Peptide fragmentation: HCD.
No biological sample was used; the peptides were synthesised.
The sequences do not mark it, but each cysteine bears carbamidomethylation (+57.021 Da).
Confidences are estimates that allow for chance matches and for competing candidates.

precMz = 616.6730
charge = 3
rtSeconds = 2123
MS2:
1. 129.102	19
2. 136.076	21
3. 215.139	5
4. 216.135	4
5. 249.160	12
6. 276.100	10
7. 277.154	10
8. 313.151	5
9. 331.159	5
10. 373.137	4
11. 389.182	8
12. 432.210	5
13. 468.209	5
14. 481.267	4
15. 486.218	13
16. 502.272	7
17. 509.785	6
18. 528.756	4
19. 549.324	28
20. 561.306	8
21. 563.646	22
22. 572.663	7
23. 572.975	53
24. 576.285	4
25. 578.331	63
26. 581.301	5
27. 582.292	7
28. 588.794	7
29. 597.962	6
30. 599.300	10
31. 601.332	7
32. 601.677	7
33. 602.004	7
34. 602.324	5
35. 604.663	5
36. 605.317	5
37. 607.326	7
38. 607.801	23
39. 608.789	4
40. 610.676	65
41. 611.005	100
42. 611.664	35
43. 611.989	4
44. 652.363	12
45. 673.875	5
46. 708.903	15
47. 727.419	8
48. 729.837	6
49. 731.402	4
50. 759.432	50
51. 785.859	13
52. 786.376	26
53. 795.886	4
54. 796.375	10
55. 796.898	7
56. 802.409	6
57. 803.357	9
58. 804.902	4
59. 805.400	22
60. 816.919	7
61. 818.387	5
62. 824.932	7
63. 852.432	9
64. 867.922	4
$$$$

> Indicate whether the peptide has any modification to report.
No, none.

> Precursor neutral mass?
The calculation (m/z − 1.00728) × 3 returns 1846.997 Da.

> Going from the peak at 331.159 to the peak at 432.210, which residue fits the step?
That is a gap of 101.051, so it matches threonine (T) (residue mass 101.048).

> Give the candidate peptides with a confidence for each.
DSKTLSVVGPHPKPCIL
Estimated confidence: confident

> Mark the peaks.
b3-H2O = 313.151, b3 = 331.159, b4 = 432.210, y8^2 = 481.267, y4 = 502.272, y9^2 = 509.785, y15^3 = 549.324, b11^2 = 561.306, y16^3 = 578.331, p-H2O^3 = 610.676, p-NH3^3 = 611.005, y12^2 = 652.363, b13^2 = 673.875, y13^2 = 708.903, y6 = 727.419, b7 = 731.402, y14^2 = 759.432, b15^2 = 802.409